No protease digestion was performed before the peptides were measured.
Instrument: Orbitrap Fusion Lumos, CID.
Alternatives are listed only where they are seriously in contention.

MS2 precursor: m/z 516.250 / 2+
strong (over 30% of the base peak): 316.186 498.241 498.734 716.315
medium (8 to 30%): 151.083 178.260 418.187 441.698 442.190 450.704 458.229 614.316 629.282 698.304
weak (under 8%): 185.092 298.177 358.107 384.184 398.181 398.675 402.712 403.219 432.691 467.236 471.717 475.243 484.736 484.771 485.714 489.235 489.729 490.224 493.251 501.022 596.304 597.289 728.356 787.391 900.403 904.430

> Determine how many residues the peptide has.
Residues: 9.

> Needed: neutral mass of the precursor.
Computed: 1030.485 Da. Method: (m/z − 1.00728) × 2.

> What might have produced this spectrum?
RM[Oxidation]NPNSPSI, near certain

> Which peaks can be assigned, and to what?
m/z 316.186: y3
m/z 403.219: y4
m/z 614.316: y6
m/z 728.356: y7
m/z 418.187: b3
m/z 629.282: b5
m/z 716.315: b6
m/z 900.403: b8
m/z 450.704: b8(2+)
m/z 298.177: y3-H2O
m/z 596.304: y6-H2O
m/z 597.289: y6-NH3
m/z 698.304: b6-H2O
m/z 398.181: b7-H2O(2+)
m/z 398.675: b7-NH3(2+)
m/z 441.698: b8-H2O(2+)
m/z 442.190: b8-NH3(2+)
m/z 185.092: internal-SP